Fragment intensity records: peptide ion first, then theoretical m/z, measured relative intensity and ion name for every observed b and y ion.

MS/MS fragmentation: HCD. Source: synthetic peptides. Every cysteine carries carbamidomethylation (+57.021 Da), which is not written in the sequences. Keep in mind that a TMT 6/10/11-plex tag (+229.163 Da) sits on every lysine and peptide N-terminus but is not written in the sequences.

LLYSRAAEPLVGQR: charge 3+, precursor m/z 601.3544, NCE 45
BEGIN PEAKS
175.1190, 100 y(1)
303.1775, 8 y(2)
343.2543, 53 b(1)
360.1990, 22 y(3)
431.7710, 13 b(5)^2
456.3383, 55 b(2)
459.2674, 29 y(4)
467.2896, 4 b(6)^2
502.8082, 5 b(7)^2
567.3295, 19 b(8)^2
572.3515, 13 y(5)
615.8558, 11 b(9)^2
619.4017, 27 b(3)
669.4042, 56 y(6)
706.4337, 11 b(4)
750.4428, 5 b(12)^2
798.4468, 10 y(7)
814.4721, 4 b(13)^2
869.4839, 8 y(8)
940.5211, 9 y(9)
1133.6516, 4 b(8)
1343.7885, 4 b(10)
END PEAKS

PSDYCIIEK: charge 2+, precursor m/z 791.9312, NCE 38
BEGIN PEAKS
327.2230, 2 b(1)
376.2757, 68 y(1)
414.2550, 14 b(2)
505.3183, 36 y(2)
529.2819, 100 b(3)
618.4024, 28 y(3)
692.3453, 15 b(4)
731.4865, 11 y(4)
852.3759, 32 b(5)
891.5171, 11 y(5)
965.4600, 22 b(6)
1054.5804, 16 y(6)
1078.5441, 13 b(7)
1169.6074, 3 y(7)
1207.5867, 9 b(8)
1256.6394, 3 y(8)
END PEAKS

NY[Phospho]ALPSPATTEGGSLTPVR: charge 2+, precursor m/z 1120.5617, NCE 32
BEGIN PEAKS
175.1190, 13 y(1)
344.2131, 15 b(1)
371.2401, 19 y(3)
472.2878, 8 y(4)
585.3719, 2 y(5)
587.2428, 15 b(2)
643.3409, 1 y(13)^2
658.2799, 46 b(3)
672.4039, 2 y(6)
729.4254, 3 y(7)
771.3640, 100 b(4)
786.4468, 16 y(8)
868.4167, 3 b(5)
915.4894, 5 y(9)
955.4488, 9 b(6)
1016.5371, 6 y(10)
1117.5848, 6 y(11)
1123.5387, 5 b(8)
1188.6219, 1 y(12)
1285.6747, 19 y(13)
1372.7067, 5 y(14)
1454.6766, 3 b(11)
1469.7594, 68 y(15)
1582.8435, 8 y(16)
1653.8806, 5 y(17)
1896.9103, 1 y(18)
END PEAKS

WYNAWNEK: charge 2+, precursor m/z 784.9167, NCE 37
BEGIN PEAKS
376.2757, 85 y(1)
416.2495, 100 b(1)
505.3183, 51 y(2)
579.3129, 46 b(2)
619.3613, 62 y(3)
693.3558, 73 b(3)
764.3929, 64 b(4)
805.4406, 52 y(4)
876.4777, 38 y(5)
950.4722, 27 b(5)
990.5206, 35 y(6)
1064.5151, 16 b(6)
1153.5840, 49 y(7)
1193.5577, 15 b(7)
END PEAKS

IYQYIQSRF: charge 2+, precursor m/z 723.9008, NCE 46
BEGIN PEAKS
166.0863, 4 y(1)
322.1874, 6 y(2)
343.2543, 52 b(1)
409.2194, 6 y(3)
506.3176, 54 b(2)
537.2780, 6 y(4)
634.3762, 100 b(3)
650.3621, 9 y(5)
797.4395, 34 b(4)
813.4254, 7 y(6)
910.5236, 4 b(5)
941.4839, 4 y(7)
1104.5472, 8 y(8)
END PEAKS

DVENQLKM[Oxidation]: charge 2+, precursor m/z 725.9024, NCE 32
BEGIN PEAKS
345.1971, 35 b(1)
444.2656, 17 b(2)
523.3112, 10 y(2)
573.3082, 22 b(3)
636.3952, 6 y(3)
643.3795, 100 b(7)^2
687.3511, 9 b(4)
764.4538, 3 y(4)
815.4097, 10 b(5)
878.4967, 5 y(5)
928.4937, 9 b(6)
1007.5393, 4 y(6)
END PEAKS

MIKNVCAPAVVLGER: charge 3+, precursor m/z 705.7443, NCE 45
BEGIN PEAKS
175.1190, 100 y(1)
181.0951, 1 y(3)^2
304.1616, 6 y(2)
361.2107, 90 b(1)
372.2242, 2 y(7)^2
416.2800, 25 b(3)^2
473.3014, 71 b(4)^2
474.2948, 46 b(2)
522.8356, 33 b(5)^2
573.3355, 22 y(5)
602.8510, 63 b(6)^2
638.3695, 53 b(7)^2
672.4039, 14 y(6)
686.8959, 7 b(8)^2
722.4144, 20 b(9)^2
743.4410, 19 y(7)
771.9487, 2 b(10)^2
831.5527, 5 b(3)
840.4938, 45 y(8)
911.5309, 18 y(9)
945.5956, 11 b(4)
1044.6639, 4 b(5)
1071.5615, 19 y(10)
1170.6300, 8 y(11)
1204.6947, 3 b(6)
1275.7318, 3 b(7)
1284.6729, 10 y(12)
END PEAKS

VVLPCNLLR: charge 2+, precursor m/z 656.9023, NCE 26
BEGIN PEAKS
175.1190, 41 y(1)
329.2386, 83 b(1)
428.3070, 51 b(2)
541.3911, 84 b(3)
772.4134, 62 y(6)
885.4975, 43 y(7)
984.5659, 100 y(8)
1025.6016, 18 b(7)
1138.6855, 38 b(8)
END PEAKS